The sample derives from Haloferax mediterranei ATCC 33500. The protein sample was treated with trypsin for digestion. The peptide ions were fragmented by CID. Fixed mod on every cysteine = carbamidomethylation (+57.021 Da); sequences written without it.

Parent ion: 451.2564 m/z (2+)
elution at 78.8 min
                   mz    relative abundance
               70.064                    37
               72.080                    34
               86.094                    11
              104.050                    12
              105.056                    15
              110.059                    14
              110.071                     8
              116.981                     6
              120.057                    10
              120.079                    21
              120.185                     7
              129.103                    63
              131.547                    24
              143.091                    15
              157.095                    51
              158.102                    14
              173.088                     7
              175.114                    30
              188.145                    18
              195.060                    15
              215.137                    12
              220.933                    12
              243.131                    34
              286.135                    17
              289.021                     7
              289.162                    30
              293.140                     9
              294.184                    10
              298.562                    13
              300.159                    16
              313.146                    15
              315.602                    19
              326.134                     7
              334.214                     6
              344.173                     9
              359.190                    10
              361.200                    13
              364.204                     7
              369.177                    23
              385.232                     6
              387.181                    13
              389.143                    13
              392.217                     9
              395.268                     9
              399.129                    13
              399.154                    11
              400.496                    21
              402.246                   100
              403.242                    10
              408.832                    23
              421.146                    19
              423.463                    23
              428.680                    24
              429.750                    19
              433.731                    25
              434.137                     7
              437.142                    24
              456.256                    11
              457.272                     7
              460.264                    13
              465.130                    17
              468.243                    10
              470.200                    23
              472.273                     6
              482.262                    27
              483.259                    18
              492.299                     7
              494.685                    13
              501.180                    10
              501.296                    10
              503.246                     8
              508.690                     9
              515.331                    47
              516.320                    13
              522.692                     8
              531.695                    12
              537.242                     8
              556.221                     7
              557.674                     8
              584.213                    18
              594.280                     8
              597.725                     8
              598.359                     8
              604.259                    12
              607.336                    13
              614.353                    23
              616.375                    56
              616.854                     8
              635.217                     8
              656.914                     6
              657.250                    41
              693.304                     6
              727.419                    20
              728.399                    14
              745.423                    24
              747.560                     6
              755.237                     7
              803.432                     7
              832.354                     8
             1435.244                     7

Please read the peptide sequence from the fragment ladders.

Precursor m/z 451.2564 at 2+ works out to 900.498 Da neutral mass.

For the y series, read from the C-terminus and start from water plus a proton (19.018):
y? 289.162: +270.144 = a gap, perhaps N + R
y? 402.246: +113.084 = L/I
y? 515.331: +113.085 = L/I
y? 616.375: +101.044 = T
y? 745.423: +129.048 = E
Remaining mass between the last y ion and MH+: 156.08 = a gap, perhaps R, or G + V

Take a proton (1.007) as the start and read the b series from the N-terminus:
b? 157.095: +156.088 = a gap, perhaps R, or G + V
b? 286.135: +129.040 = E
b? 387.181: +101.046 = T

Reading, N- to C-terminus: {156.088}ETLL{270.144} (unresolved stretches are given as masses). Leu and Ile weigh the same, so both are written L.

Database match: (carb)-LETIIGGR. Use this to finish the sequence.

156.088 Da is (carb)-L, whose residues add up to 156.090.
270.144 Da is GGR, whose residues add up to 270.144.
The peptide's calculated mass is 900.503 Da.

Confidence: probable, 90%
Fragment matches:
86.094,immonium L/I
129.103,a1
157.095,b1
286.135,b2
289.162,y3
359.190,a3
364.204,y7-H2O++
369.177,b3-H2O
387.181,b3
402.246,y4
482.262,b4-H2O
515.331,y5
598.359,y6-H2O
616.375,y6
727.419,y7-H2O
728.399,y7-NH3
745.423,y7